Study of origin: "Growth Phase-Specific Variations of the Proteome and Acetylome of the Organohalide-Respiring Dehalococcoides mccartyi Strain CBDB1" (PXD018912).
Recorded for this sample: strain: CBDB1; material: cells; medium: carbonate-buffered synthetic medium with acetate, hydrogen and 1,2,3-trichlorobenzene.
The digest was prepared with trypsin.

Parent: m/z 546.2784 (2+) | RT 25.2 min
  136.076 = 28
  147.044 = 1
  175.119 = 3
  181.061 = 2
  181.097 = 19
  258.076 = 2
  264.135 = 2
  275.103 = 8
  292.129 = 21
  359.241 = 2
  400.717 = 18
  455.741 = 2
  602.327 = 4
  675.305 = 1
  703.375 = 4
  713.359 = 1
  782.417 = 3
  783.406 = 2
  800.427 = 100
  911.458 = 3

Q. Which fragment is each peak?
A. 136.076 = imm. Y; 175.119 = y1; 264.135 = a2; 275.103 = b2-NH3; 292.129 = b2; 359.241 = y3; 400.717 = y7++; 455.741 = y8-H2O++; 602.327 = y5; 703.375 = y6; 782.417 = y7-H2O; 783.406 = y7-NH3; 800.427 = y7; 911.458 = y8-NH3

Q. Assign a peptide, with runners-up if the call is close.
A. YQPTNEAIR - very strong